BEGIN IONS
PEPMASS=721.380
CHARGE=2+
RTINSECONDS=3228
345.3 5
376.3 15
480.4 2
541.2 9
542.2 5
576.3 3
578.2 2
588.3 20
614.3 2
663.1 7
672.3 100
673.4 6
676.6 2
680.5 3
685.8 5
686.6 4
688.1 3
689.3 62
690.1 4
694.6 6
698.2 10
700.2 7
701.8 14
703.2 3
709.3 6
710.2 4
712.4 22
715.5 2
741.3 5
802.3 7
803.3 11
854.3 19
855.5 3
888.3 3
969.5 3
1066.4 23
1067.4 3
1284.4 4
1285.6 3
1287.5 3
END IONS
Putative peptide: [TMT6plex]-DQDLYSDK[TMT6plex], probability 0.99
Modified residues: a TMT 6/10/11-plex tag on the N-terminus and a TMT 6/10/11-plex tag on K8 | Chemical formula: C57[13C]8H102N12[15N]2O22 | Backbone bonds with an ion: 6 of 7 | Protein: Oxysterol-binding protein-related protein 8 (Osbpl8, B9EJ86) | Residues: 323-330 | Neutral mass: 1440.745 Da | Residues whose order the peaks leave open: S6-D7
Interpreted peaks: 376.3 [y1], 578.2 [y3], 741.3 [y4], 854.3 [y5], 969.5 [y6], 345.3 [b1], 588.3 [b3], 1066.4 [b7], 712.4 [prec-H2O++], 855.5 [y5 iso1], 1067.4 [b7 iso1]

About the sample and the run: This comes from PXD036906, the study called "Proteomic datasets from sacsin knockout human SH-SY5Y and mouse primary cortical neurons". Source species: Mus musculus. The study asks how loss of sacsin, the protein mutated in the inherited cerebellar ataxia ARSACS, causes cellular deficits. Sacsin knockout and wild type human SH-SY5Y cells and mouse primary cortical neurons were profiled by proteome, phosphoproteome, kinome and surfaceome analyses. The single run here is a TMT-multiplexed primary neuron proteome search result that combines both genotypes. Digested with trypsin. The peptide ions were fragmented by CID. MS2 resolution: low (0.5 m/z tolerance).